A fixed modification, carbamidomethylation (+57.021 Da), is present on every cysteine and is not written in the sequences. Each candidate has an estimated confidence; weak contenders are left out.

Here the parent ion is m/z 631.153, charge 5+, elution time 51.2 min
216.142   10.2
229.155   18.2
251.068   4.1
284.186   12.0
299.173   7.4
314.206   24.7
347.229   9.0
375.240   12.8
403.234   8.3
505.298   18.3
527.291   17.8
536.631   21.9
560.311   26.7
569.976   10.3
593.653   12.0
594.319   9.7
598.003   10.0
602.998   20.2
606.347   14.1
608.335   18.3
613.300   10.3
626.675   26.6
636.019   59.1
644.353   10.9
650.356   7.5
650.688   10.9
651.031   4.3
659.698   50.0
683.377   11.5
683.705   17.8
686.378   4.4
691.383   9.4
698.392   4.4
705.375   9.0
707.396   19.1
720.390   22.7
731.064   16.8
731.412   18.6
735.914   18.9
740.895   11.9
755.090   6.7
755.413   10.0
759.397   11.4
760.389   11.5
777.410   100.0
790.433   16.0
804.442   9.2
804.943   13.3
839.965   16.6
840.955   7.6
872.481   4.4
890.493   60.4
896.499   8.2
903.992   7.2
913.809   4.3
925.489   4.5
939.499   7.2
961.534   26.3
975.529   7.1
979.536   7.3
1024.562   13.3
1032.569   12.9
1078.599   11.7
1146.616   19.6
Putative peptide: TLVVAGERQPAAVHALAHAINAALGNTGTTVK
Posterior probability: 90%
Modifications: none | Theoretical neutral mass: 3150.7262 Da | Matched intensity: 37% | From protein: Molybdopterin oxidoreductase, iron-sulfur binding subunit (MXAN_6079, Q1CZF9) | Protein positions: 400-431 | Species: Myxococcus xanthus
Marked peaks:
m/z 347.229: y3
m/z 505.298: y5
m/z 606.347: y6
m/z 720.390: y7
m/z 777.410: y8
m/z 890.493: y9
m/z 961.534: y10
m/z 1032.569: y11
m/z 1146.616: y12
m/z 314.206: b3
m/z 707.396: b21+++
m/z 229.155: y2-NH3
m/z 759.397: y8-H2O
m/z 760.389: y8-NH3
m/z 872.481: y9-H2O
m/z 299.173: AIN internal

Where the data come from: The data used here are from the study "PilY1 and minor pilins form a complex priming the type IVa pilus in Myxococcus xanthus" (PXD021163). Sampled organism(s): Myxococcus xanthus DK 1622. Cells lysed in 2% SLS at 95 °C, reduced (TCEP), alkylated (iodoacetamide), acetone precipitated, trypsin digested, C18 desalted; nanoLC C18 120 min gradient on Q Exactive Plus, data-dependent MS/MS, label-free quantification (iBAQ). Experimental condition: strain: DK1622 derivative. enzyme=trypsin.